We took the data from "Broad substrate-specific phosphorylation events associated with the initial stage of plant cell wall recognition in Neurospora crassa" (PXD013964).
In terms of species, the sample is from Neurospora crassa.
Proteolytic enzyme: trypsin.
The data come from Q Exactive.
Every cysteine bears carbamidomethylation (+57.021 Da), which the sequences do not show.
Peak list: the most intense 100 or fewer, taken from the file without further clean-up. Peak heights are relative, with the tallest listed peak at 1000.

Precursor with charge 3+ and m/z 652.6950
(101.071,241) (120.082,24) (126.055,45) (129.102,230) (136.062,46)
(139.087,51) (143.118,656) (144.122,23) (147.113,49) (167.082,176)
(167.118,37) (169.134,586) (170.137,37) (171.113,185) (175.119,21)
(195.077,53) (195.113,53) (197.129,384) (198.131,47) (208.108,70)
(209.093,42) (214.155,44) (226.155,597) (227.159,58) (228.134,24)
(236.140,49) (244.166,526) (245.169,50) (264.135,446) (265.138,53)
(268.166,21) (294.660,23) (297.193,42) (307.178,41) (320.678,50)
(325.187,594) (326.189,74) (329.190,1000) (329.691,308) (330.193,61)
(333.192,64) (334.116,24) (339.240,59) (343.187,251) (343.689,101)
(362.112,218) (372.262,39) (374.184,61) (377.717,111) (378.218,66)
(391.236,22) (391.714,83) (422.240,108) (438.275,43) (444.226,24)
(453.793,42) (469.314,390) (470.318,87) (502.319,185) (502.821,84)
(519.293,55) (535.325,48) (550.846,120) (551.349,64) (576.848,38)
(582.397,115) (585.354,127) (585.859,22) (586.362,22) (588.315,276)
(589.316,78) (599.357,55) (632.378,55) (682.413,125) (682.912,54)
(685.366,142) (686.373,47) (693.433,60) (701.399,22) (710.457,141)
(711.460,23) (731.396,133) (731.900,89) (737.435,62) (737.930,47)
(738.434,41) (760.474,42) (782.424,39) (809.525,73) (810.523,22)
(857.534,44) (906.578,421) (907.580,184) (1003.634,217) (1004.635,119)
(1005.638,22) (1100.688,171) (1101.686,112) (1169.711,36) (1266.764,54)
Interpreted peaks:
- y(1), 147.113
- y(2), 244.166
- y(3), 372.262
- y(4), 469.314
- y(5), 582.397
- y(6), 710.457
- y(7), 809.525
- y(8), 906.578
- y(8)++, 453.793
- y(9), 1003.634
- y(9)++, 502.319
- y(10), 1100.688
- y(10)++, 550.846
- y(13)++, 731.396
- b(2), 171.113
- b(3), 268.166
- y(1)-H2O, 129.102
- y(2)-H2O, 226.155
- y(6)-NH3, 693.433
- y(11)-H3PO4, 1169.711
- y(11)-H3PO4++, 585.354
- y(12)-H3PO4, 1266.764
- y(13)-H3PO4++, 682.413
- a(2), 143.118
- int PVQ, 325.187
- int LPK, 339.240
- int PPS[Phospho], 362.112
- int PPPV, 391.236
- int PVQP, 422.240
- int PVQL, 438.275
- int PVQPP, 519.293
- int PPVQL, 535.325
- int PPPVQL, 632.378
- Q immonium, 101.071
- a(2) isotope, 144.122
- y(2)-H2O isotope, 227.159
- y(2) isotope, 245.169
- int PVQ isotope, 326.189
- y(4) isotope, 470.318
- y(9)++ isotope, 502.821
- y(10)++ isotope, 551.349
- y(11)-H3PO4++ isotope, 585.859
- y(11)-H3PO4++ 2nd isotope, 586.362
- y(13)-H3PO4++ isotope, 682.912
- y(6) isotope, 711.460
- y(13)++ isotope, 731.900
- y(7) isotope, 810.523
- y(8) isotope, 907.580
- y(9) isotope, 1004.635
- y(9) 2nd isotope, 1005.638
- y(10) isotope, 1101.686
Rank 1: AVPVQPPS[Phospho]PPPVQLPKPK - 0.99
Molecular formula: C89H147N22O25P
Explained intensity: 57%
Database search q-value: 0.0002
Protein match: Histone deacetylation protein Rxt3 (NCU08417, V5INS1)
Protein positions: 750-767
Measured neutral mass: 1955.063 Da
Order not fixed by the main ion series: A1-V2, V4-Q5, P6-S8